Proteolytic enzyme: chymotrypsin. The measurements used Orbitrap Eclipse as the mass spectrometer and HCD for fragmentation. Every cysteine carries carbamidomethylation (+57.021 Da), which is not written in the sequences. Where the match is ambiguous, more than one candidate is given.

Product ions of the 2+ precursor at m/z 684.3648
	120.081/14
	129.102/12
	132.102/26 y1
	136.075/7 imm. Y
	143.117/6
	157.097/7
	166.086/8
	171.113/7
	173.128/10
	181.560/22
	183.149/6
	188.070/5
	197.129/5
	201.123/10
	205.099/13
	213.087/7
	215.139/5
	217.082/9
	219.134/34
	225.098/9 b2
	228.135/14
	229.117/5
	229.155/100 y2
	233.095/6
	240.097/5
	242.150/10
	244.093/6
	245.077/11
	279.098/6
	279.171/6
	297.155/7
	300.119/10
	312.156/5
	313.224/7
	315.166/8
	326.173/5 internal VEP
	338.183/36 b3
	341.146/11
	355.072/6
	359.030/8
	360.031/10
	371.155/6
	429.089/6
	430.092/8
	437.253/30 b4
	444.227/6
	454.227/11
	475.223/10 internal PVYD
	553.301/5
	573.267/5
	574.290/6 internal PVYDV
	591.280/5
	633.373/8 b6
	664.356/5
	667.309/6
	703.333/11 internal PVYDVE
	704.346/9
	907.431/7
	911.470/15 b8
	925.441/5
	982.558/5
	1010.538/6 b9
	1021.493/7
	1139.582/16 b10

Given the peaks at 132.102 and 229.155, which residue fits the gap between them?
Gap of 97.053 observed, consistent with residue mass 97.053 for proline (P).

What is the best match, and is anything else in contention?
SHLVPVYDVEPL (0.99)

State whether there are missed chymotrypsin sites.
2 found, after L3 and Y7.

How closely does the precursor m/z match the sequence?
Calc. m/z 684.3639, error +1.3 ppm.

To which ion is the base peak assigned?
The peak at m/z 229.155 is the ion y2, which here means the last 2 residues (PL), charge 1+.